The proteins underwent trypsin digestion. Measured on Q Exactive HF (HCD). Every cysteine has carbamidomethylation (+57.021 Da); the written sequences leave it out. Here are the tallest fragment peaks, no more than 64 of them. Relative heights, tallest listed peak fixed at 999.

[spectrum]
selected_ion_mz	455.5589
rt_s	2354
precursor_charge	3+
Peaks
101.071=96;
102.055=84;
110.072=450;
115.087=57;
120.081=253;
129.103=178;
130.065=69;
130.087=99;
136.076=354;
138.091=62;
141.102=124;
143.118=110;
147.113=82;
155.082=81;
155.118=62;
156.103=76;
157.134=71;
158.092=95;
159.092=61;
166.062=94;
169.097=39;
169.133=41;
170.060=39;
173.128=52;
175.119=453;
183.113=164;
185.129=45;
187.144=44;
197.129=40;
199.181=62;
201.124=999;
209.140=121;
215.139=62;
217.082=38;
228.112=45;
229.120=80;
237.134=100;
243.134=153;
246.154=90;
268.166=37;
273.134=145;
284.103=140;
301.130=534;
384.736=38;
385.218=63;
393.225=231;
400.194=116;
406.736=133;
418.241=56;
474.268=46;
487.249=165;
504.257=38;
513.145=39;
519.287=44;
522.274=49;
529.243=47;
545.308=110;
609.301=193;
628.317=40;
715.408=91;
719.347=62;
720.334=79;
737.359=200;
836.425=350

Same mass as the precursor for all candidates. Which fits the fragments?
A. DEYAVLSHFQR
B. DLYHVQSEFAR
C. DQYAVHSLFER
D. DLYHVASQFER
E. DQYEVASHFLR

DLYHVQSEFAR, candidate B. Number of matched b and y ions: 1 for A, 11 for B, 1 for C, 7 for D and 1 for E.

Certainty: 0.99
Annotated peaks: [(201.12, "a2"), (301.13, "internal-YH"), (175.12, "y1"), (110.07, "immonium H"), (136.08, "immonium Y"), (836.43, "y7"), (120.08, "immonium F"), (393.23, "y3"), (737.36, "y6"), (609.30, "y5"), (487.25, "y8^2+"), (273.13, "internal-YH-28"), (209.14, "internal-HV-28"), (237.13, "internal-HV"), (101.07, "immonium Q"), (158.09, "y1-17"), (246.15, "y2"), (102.06, "immonium E"), (229.12, "b2"), (720.33, "y6-17"), (719.35, "y6-18"), (522.27, "y4"), (529.24, "b4"), (628.32, "b5"), (217.08, "internal-SE"), (504.26, "y4-18")]